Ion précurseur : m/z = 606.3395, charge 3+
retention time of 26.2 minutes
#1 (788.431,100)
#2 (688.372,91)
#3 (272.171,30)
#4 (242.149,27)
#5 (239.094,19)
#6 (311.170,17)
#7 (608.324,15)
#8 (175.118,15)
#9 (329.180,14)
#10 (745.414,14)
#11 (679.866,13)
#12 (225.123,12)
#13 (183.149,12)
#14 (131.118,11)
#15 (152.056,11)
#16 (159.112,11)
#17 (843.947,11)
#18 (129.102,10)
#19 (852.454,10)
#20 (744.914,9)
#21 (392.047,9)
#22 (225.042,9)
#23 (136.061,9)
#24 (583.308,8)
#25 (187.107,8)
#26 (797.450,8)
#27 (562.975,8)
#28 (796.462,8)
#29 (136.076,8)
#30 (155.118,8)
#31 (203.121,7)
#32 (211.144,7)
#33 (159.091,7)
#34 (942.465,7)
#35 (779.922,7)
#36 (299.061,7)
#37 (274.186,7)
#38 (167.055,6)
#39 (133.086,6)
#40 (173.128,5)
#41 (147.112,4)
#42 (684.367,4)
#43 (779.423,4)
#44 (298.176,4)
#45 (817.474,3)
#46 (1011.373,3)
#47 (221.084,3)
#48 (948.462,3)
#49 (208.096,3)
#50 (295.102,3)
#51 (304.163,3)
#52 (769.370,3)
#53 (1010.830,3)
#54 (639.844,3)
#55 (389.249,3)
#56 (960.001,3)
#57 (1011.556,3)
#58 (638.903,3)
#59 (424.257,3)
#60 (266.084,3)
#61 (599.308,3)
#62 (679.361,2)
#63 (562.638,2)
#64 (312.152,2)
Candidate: LQSLPLSLSFGQTGGRR (prob. 0.90)
Modified residues: none; Formula: C79H133N25O24; Mass error: +0.6 ppm; Intensity explained: 58%; Cleavages seen: 7 of 16; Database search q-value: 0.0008; From protein: Glucose-6-phosphate 1-dehydrogenase (zwf, A0A0H3C940); Species: Caulobacter vibrioides
What each peak is: 175.118 [y1] | 583.308 [y11(2+)] | 639.844 [y12(2+)] | 688.372 [y13(2+)] | 744.914 [y14(2+)] | 788.431 [y15(2+)] | 852.454 [y16(2+)] | 242.149 [b2] | 329.180 [b3] | 948.462 [y9-NH3] | 679.361 [y13-H2O(2+)] | 679.866 [y13-NH3(2+)] | 779.423 [y15-H2O(2+)] | 779.922 [y15-NH3(2+)] | 843.947 [y16-NH3(2+)] | 225.123 [b2-NH3] | 311.170 [b3-H2O] | 312.152 [b3-NH3] | 424.257 [b4-H2O] | 183.149 [internal LP-CO] | 211.144 [internal LP] | 298.176 [internal SLP] | 745.414 [y14(2+) 13C]

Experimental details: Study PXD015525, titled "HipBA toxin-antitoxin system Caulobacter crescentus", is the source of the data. The material is from Caulobacter vibrioides NA1000. Sample conditions: strain: NA1000; material: cells; genotype: wild type; time: exponential phase; medium: PYE; extract: SCX fraction, IMAC phosphopeptide enrichment. The peptides come from proteins digested with trypsin. Fragmentation by HCD; spectra measured on Q Exactive.